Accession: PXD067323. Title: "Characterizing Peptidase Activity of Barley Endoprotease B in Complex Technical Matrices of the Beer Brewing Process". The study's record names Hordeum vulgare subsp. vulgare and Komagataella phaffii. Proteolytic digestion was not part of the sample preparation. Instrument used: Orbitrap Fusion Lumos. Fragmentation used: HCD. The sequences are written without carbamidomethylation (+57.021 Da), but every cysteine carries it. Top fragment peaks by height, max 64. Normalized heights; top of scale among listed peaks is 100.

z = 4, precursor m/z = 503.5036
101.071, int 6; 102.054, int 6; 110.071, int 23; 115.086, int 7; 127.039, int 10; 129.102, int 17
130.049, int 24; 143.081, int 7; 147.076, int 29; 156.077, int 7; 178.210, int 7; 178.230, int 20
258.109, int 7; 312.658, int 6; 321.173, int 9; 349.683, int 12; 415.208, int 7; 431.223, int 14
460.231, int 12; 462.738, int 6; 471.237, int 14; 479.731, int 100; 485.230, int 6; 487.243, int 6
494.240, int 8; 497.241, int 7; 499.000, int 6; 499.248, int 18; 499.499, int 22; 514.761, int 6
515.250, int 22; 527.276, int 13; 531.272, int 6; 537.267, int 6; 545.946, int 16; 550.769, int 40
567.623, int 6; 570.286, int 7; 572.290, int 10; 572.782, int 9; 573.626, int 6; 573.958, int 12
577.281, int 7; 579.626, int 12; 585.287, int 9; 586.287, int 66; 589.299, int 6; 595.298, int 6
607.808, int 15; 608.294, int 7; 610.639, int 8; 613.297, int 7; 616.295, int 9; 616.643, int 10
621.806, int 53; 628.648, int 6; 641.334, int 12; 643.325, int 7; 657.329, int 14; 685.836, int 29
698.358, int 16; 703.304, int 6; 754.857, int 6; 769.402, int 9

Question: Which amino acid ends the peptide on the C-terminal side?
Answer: Glutamine, i.e. Q.

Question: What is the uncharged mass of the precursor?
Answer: Applying (m/z − 1.00728) × 4 yields 2009.985 Da.

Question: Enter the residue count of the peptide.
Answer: The peptide is 19 residues long.

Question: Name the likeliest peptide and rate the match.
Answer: EARQRMADAAAAAGHKTQQ (very strong)

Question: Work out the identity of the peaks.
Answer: y1 147.08 | y5 641.33 | y6 698.36 | y6^2 349.68 | y7 769.40 | y11^2 527.28 | b5^2 321.17 | b8^2 479.73 | b9^2 515.25 | b10^2 550.77 | b11^2 586.29 | b12^2 621.81 | b13^2 657.33 | b14^2 685.84 | b16^3 545.95 | b17^3 579.63 | y1-17 130.05 | y2-17 258.11 | y4-17 487.24 | y5-17^2 312.66 | b11-18^2 577.28 | b12-17^2 613.30 | a1 102.05 | prec-18^4 499.00 | prec-17^4 499.25 | int(AA-28) 115.09 | int(AA) 143.08 | imm(Q) 101.07 | imm(H) 110.07 | prec-17^4 isotope 499.50

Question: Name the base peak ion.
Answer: m/z: 479.731 | Ion: b8^2 | Description: the first 8 residues (EARQRMAD), charge 2+